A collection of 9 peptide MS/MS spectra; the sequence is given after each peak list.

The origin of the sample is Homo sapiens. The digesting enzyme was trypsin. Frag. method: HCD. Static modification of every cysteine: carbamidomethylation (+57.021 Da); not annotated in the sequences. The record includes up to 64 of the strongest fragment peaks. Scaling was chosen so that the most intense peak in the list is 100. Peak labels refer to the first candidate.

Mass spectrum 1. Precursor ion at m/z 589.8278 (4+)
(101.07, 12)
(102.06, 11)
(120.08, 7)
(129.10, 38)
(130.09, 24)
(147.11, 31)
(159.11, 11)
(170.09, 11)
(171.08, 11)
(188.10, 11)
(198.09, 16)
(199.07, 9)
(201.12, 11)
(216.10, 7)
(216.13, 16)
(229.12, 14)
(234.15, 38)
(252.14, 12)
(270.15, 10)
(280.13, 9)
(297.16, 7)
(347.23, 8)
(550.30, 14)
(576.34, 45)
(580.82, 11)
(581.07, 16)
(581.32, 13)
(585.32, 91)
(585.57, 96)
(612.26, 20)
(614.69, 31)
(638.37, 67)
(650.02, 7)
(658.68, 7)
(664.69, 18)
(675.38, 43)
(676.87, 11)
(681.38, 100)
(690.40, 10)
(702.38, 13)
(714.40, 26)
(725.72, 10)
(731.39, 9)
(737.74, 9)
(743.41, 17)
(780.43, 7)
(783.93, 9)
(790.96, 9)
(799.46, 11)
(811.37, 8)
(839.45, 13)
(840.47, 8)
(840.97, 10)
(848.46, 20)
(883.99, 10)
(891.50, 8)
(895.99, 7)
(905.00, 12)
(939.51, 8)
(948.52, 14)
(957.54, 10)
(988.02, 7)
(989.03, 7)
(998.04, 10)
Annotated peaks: 101.07 [a1], 102.06 [imm(E)], 129.10 [y1-H2O], 130.09 [y1-NH3], 147.11 [y1], 188.10 [a2], 198.09 [b2-H2O], 199.07 [b2-NH3], 201.12 [internal LS], 216.10 [b2], 216.13 [y2-H2O], 229.12 [internal VE], 234.15 [y2], 297.16 [b3-H2O], 347.23 [y3], 576.34 [y15³⁺], 585.32 [precursor-H2O⁴⁺], 585.57 [precursor-NH3⁴⁺], 612.26 [b6-H2O], 614.69 [y16³⁺], 638.37 [y17³⁺], 681.38 [y18³⁺], 690.40 [y6], 714.40 [y19³⁺], 743.41 [y20³⁺]
Matches:
1. QSVEADINGLRRVLDELTLSK: 0.99
Calculated monoisotopic mass: 2355.2758 Da | Backbone bonds with an ion: 10 of 20 | Protein: Keratin, type I cytoskeletal 13 (KRT13, P13646) | Protein positions: 202-222

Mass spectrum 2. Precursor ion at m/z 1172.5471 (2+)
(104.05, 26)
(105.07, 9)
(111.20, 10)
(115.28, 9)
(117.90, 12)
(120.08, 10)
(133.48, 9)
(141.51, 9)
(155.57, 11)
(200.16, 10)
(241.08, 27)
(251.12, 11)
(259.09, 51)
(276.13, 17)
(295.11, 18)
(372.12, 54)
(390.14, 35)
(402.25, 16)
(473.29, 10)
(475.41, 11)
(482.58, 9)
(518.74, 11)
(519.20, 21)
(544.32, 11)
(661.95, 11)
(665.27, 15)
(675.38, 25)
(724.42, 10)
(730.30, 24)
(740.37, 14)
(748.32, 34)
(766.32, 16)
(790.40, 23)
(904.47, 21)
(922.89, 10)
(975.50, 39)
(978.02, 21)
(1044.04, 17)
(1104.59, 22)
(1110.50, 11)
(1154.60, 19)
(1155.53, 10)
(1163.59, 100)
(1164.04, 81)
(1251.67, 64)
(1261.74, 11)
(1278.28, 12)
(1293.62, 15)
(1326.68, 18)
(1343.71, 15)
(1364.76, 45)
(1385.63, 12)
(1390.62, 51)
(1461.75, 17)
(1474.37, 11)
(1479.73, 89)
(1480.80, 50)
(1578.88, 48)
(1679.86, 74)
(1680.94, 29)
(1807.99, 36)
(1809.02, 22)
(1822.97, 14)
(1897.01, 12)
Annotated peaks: 104.05 [imm(M)], 120.08 [imm(F)], 241.08 [b2-H2O], 259.09 [b2], 372.12 [b3-H2O], 390.14 [b3], 402.25 [y3], 473.29 [y4], 519.20 [b4-H2O], 544.32 [y5], 665.27 [b5], 675.38 [y6], 740.37 [y13²⁺], 748.32 [b6-H2O], 766.32 [b6], 790.40 [y7], 904.47 [y16²⁺], 975.50 [y9], 1164.04 [precursor-NH3²⁺], 1461.75 [y13-H2O], 1479.73 [y13], 1679.86 [y15]
Matches:
1. [+42.0106]-TDMFQTVDLFEGKDMAAVQR: 0.99
Calculated monoisotopic mass: 2343.0875 Da | Backbone bonds with an ion: 12 of 19 | Protein: Transgelin (TAGLN, Q01995) | Protein positions: 109-128

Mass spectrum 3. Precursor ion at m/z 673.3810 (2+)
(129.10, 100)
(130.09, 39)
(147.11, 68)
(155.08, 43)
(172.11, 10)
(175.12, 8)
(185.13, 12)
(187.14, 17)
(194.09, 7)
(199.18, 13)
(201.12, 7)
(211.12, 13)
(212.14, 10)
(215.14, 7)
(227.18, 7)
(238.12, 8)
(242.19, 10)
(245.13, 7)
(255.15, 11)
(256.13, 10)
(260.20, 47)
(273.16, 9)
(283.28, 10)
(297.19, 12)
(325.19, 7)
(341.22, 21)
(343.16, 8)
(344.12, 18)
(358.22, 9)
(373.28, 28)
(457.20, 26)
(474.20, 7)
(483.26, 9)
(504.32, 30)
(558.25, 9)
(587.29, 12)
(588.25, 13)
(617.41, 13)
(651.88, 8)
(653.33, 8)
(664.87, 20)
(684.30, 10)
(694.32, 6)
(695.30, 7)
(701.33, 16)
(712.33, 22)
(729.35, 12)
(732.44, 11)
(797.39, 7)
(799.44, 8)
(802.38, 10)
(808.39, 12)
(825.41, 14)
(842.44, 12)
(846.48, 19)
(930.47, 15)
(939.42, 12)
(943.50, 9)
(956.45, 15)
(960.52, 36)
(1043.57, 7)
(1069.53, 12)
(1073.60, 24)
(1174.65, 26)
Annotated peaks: 129.10 [y1-H2O], 130.09 [y1-NH3], 147.11 [y1], 172.11 [b1], 187.14 [internal TL-CO], 199.18 [internal LI-CO], 215.14 [internal TL], 227.18 [internal LI], 242.19 [y2-H2O], 245.13 [internal IM], 255.15 [b2-H2O], 256.13 [b2-NH3], 260.20 [y2], 273.16 [b2], 343.16 [internal NDI], 344.12 [internal NND], 358.22 [internal IML], 373.28 [y3], 457.20 [internal LNND], 474.20 [internal NDIM], 483.26 [b4-NH3], 504.32 [y4], 617.41 [y5], 664.87 [precursor-NH3²⁺], 712.33 [b6-NH3], 729.35 [b6], 732.44 [y6], 825.41 [b7-NH3], 842.44 [b7], 846.48 [y7], 943.50 [y8-NH3], 956.45 [b8-NH3], 960.52 [y8], 1069.53 [b9-NH3], 1073.60 [y9], 1174.65 [y10]
Matches:
1. [+43.0058]-KTLNNDIMLIK: 0.99
Calculated monoisotopic mass: 1344.7435 Da | Backbone bonds with an ion: 10 of 10 | Protein: Serine protease 1 (PRSS1, P07477) | Protein positions: 102-112

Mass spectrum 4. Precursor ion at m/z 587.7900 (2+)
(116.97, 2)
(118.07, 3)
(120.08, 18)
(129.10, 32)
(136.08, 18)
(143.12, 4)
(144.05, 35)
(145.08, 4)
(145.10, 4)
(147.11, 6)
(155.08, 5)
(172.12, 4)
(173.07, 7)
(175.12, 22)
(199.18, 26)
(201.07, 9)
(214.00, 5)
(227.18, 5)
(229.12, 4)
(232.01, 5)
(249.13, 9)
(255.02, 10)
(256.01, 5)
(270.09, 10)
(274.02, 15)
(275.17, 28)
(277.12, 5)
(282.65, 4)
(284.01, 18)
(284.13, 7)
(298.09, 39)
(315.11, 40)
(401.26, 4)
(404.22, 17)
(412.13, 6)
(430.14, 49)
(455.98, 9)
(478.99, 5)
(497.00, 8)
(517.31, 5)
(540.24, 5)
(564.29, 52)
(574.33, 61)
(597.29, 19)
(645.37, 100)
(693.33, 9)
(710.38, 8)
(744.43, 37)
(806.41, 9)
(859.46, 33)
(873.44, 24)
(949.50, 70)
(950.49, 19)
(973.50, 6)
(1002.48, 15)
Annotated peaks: 129.10 [y1-H2O], 147.11 [y1], 275.17 [y3], 404.22 [y4], 574.33 [y6], 645.37 [y7], 744.43 [y8], 859.46 [y9]
Matches:
1. [+42.0106]-WSDVAGLEGAK: 0.90
Calculated monoisotopic mass: 1173.5666 Da | Backbone bonds with an ion: 7 of 10 | Protein: Vacuolar protein sorting-associated protein 4B (VPS4B, O75351) | Protein positions: 133-143

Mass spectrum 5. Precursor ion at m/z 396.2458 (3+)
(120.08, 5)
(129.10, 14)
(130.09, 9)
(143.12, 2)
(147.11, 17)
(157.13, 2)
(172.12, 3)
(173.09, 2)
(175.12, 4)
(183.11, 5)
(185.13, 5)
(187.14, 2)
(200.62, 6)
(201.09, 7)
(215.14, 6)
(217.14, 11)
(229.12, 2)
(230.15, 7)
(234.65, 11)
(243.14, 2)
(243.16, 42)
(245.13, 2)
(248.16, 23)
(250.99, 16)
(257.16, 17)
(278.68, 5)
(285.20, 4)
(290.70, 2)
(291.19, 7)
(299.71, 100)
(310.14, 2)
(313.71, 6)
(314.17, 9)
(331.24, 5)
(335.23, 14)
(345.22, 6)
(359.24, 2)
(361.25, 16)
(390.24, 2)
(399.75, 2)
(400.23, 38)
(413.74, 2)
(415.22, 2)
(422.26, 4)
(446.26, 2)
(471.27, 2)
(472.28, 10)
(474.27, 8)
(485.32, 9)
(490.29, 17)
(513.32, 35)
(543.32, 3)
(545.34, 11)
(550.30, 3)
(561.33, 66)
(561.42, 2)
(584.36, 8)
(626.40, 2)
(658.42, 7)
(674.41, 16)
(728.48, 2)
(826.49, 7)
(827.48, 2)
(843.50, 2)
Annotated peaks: 129.10 [y1-H2O], 130.09 [y1-NH3], 147.11 [y1], 157.13 [internal LA-CO], 173.09 [internal AE-CO], 185.13 [internal LA], 187.14 [internal LT-CO], 200.62 [b3²⁺], 201.09 [internal AE], 215.14 [internal LT], 229.12 [internal DI], 230.15 [y2-H2O], 248.16 [y2], 257.16 [b4²⁺], 285.20 [b2], 313.71 [b5²⁺], 314.17 [internal LAE], 361.25 [y3], 390.24 [precursor-H2O³⁺], 400.23 [b3], 413.74 [b7²⁺], 415.22 [internal AELT], 472.28 [y4-H2O], 485.32 [a4], 490.29 [y4], 513.32 [b4], 543.32 [y5-H2O], 561.33 [y5], 626.40 [b5], 674.41 [y6], 826.49 [b7]
Matches:
1. RKDILAELTK: 0.99
Calculated monoisotopic mass: 1185.7081 Da | Backbone bonds with an ion: 8 of 9 | Protein: E3 ubiquitin-protein ligase RNF123 (RNF123, Q5XPI4) | Protein positions: 797-806

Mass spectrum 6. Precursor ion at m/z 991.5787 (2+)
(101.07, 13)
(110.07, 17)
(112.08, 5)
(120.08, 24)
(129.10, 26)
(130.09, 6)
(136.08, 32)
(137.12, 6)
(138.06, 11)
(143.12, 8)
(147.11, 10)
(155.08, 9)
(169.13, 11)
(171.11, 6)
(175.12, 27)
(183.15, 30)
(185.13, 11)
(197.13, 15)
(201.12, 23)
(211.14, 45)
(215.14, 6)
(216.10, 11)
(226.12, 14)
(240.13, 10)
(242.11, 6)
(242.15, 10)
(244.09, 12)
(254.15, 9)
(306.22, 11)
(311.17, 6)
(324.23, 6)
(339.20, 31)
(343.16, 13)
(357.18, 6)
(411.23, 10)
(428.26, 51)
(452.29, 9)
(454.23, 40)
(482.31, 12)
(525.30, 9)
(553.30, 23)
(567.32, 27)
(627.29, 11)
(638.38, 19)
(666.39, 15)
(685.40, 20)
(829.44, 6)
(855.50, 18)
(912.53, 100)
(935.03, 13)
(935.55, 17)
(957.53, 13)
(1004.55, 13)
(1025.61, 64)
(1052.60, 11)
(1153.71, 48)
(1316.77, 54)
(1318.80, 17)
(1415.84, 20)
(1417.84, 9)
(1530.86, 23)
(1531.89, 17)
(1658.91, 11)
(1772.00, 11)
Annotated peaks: 101.07 [imm(Q)], 136.08 [imm(Y)], 143.12 [internal IG-CO], 169.13 [internal VP-CO], 171.11 [internal IG], 175.12 [y1], 183.15 [a2], 197.13 [internal VP], 201.12 [internal TV], 211.14 [b2], 216.10 [internal QD-CO], 242.15 [internal LQ], 244.09 [internal QD], 254.15 [internal PVG], 306.22 [b3-H2O], 324.23 [b3], 339.20 [internal PLQ], 343.16 [internal QDV], 357.18 [internal LQD], 411.23 [y4-NH3], 428.26 [y4], 452.29 [b4], 454.23 [internal PLQD], 553.30 [internal PLQDV], 567.32 [b5], 638.38 [a6], 666.39 [b6], 685.40 [y7], 829.44 [b7], 855.50 [y9], 912.53 [y10], 935.03 [y18²⁺], 957.53 [b8], 1025.61 [y11], 1052.60 [b9-H2O], 1153.71 [y12], 1316.77 [y13], 1415.84 [y14], 1530.86 [y15], 1658.91 [y16], 1772.00 [y17]
Matches:
1. LPLQDVYKIGGIGTVPVGR: 0.99
Calculated monoisotopic mass: 1981.1360 Da | Backbone bonds with an ion: 13 of 18

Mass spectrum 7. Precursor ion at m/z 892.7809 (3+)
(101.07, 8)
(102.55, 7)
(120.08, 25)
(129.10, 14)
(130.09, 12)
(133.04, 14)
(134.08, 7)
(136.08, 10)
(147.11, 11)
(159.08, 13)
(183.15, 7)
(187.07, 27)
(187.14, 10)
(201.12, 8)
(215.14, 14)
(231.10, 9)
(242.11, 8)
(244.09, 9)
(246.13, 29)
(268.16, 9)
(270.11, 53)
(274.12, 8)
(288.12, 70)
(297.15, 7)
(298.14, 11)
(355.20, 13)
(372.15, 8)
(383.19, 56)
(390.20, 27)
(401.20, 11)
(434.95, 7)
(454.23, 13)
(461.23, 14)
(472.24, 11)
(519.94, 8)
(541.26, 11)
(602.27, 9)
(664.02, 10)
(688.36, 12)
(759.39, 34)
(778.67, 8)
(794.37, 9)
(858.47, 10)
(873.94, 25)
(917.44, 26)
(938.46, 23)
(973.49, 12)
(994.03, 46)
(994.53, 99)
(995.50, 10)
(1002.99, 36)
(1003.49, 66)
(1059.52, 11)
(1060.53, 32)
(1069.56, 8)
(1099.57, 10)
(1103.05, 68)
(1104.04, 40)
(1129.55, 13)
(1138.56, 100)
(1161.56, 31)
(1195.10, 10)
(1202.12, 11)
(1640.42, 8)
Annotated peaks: 129.10 [y1-H2O], 130.09 [y1-NH3], 147.11 [y1], 159.08 [a2], 187.07 [b2], 187.14 [internal TI-CO], 201.12 [internal SL], 215.14 [internal TI], 231.10 [internal ET], 244.09 [internal NE], 270.11 [b3-H2O], 288.12 [b3], 383.19 [b4-H2O], 390.20 [y3], 401.20 [b4], 454.23 [b5-H2O], 461.23 [y4], 472.24 [b5], 541.26 [b6-H2O], 688.36 [y6], 759.39 [y7], 858.47 [y8], 873.94 [y16²⁺], 938.46 [y17²⁺], 973.49 [y9], 1002.99 [y18²⁺], 1003.49 [y18²⁺+i], 1059.52 [y19²⁺], 1060.53 [y10], 1099.57 [b21-H2O²⁺], 1103.05 [y20²⁺], 1129.55 [y21-H2O²⁺], 1138.56 [y21²⁺], 1161.56 [y11], 1195.10 [y22²⁺]
Matches:
1. DATIASLEETNRTLTSDVANLANEK: 0.99
Calculated monoisotopic mass: 2675.3250 Da | Backbone bonds with an ion: 17 of 24 | Protein: Rho-associated protein kinase 2 (ROCK2, O75116) | Protein positions: 965-989

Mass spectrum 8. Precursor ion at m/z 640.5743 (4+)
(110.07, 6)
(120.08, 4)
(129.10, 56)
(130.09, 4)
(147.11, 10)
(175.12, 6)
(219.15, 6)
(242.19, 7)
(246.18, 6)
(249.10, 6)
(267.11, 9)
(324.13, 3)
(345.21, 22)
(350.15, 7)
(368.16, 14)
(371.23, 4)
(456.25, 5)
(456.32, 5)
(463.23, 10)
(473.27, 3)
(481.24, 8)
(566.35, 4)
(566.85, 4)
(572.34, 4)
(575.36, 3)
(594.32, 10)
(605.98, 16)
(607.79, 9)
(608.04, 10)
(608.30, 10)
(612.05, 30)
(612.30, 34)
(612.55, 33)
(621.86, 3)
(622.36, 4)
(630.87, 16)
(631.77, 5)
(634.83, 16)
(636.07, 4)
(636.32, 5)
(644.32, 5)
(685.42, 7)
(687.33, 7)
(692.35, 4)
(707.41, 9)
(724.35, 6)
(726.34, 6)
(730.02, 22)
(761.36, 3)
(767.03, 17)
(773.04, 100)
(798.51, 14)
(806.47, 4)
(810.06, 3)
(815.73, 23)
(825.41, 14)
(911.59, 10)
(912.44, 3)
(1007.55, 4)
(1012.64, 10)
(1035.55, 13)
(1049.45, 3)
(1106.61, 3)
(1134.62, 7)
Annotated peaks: 110.07 [imm(H)], 175.12 [y1], 242.19 [b2], 371.23 [b3], 605.98 [y14³⁺], 612.05 [y19⁴⁺], 612.30 [y19⁴⁺+i], 612.55 [y19⁴⁺+2i], 634.83 [y10²⁺], 636.07 [precursor-NH3⁴⁺], 636.32 [precursor-NH3⁴⁺+i], 644.32 [y15³⁺], 687.33 [y16³⁺], 692.35 [y11²⁺], 730.02 [y17³⁺], 773.04 [y18³⁺], 815.73 [y19³⁺]
Matches:
1. IKEQEDYIRDWTAHREEIAR at M+1: 0.90
Calculated monoisotopic mass: 2557.2673 Da | Backbone bonds with an ion: 9 of 19

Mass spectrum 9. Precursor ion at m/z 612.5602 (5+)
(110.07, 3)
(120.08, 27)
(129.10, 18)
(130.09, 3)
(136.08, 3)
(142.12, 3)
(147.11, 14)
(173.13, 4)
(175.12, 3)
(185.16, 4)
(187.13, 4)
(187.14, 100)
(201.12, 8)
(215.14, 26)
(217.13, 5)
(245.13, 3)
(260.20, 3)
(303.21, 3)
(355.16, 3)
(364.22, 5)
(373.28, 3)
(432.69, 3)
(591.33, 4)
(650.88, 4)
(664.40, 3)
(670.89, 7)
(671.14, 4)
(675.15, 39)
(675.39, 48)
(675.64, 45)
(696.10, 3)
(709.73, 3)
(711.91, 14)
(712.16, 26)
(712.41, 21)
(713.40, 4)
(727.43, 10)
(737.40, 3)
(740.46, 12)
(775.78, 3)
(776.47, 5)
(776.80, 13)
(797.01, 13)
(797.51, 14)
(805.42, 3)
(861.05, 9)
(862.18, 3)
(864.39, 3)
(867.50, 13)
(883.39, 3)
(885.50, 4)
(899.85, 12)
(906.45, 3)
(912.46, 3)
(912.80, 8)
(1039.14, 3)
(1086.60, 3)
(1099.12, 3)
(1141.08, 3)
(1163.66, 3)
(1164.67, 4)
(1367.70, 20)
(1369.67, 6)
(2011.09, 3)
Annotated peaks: 110.07 [imm(H)], 120.08 [imm(F)], 129.10 [y1-H2O], 130.09 [y1-NH3], 147.11 [y1], 187.14 [y3²⁺], 215.14 [b2], 217.13 [internal FP-CO], 245.13 [internal FP], 260.20 [y2], 355.16 [internal PGAE], 364.22 [y7²⁺], 373.28 [y3], 727.43 [y7], 740.46 [y14²⁺], 776.47 [y21³⁺], 776.80 [y21³⁺+i], 797.01 [y15²⁺], 797.51 [y15²⁺+i], 861.05 [y16²⁺], 867.50 [y24³⁺], 885.50 [y9], 899.85 [y25³⁺], 1039.14 [y19²⁺]
Matches:
1. TLFPGTDHIDQLKLILRLVGTPGAELLK: 0.90
Calculated monoisotopic mass: 3057.7590 Da | Backbone bonds with an ion: 13 of 27 | Protein: Mitogen-activated protein kinase 14 (MAPK14, Q16539) | Protein positions: 221-248